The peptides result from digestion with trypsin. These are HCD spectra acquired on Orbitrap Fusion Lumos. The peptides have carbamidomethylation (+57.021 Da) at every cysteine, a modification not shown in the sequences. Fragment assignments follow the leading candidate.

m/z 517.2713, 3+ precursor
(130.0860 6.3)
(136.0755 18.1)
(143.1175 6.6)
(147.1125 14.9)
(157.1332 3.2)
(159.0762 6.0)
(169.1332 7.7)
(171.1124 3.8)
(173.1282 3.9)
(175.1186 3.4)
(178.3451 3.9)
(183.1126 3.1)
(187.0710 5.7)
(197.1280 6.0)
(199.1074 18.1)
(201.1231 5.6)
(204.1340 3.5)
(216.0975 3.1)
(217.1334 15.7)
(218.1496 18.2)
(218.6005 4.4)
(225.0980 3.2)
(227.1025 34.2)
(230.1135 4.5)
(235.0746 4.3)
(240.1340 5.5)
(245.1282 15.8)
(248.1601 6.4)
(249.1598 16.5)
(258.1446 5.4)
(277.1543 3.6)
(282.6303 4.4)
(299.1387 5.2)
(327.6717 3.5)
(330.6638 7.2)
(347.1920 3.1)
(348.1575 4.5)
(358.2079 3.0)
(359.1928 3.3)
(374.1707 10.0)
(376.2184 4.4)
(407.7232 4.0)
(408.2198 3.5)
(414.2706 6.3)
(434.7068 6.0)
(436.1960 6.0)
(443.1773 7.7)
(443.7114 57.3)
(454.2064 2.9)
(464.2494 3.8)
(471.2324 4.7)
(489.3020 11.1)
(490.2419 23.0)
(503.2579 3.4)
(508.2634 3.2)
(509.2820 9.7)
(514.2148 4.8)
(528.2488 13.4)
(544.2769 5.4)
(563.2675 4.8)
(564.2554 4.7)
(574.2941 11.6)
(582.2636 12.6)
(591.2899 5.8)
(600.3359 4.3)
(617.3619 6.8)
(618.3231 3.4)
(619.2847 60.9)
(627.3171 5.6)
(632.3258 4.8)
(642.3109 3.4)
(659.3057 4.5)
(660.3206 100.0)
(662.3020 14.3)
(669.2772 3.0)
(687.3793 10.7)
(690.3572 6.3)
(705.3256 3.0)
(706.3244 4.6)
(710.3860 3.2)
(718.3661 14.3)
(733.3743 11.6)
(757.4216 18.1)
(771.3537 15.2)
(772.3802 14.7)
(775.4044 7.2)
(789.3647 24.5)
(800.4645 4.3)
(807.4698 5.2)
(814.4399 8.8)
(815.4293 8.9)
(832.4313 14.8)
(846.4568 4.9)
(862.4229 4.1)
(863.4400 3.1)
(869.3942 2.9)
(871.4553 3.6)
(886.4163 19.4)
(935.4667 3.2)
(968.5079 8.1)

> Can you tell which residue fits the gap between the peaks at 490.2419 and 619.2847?
Gap of 129.0428 observed, consistent with residue mass 129.0426 for glutamate (E).

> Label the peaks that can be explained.
y1 +K 147.11 | y2 +T 248.16 | y3 +Q 376.22 | y4 +L 489.30 | y5 +Q 617.36 | b4 490.24 | b5 +E 619.28 | y1-NH3 130.09 | y3-H2O 358.21 | y3-NH3 359.19 | y5-NH3 600.34 | y7-H2O 814.44 | y7-NH3 815.43 | y7-H2O++ 407.72 | y7-NH3++ 408.22 | a5 591.29 | precursor++ 775.40

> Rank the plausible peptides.
RAFDEVNTQLQTK
How sure: firm
Close rivals: nothing close

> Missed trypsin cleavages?
Cleavage was missed after R1, for a total of 1.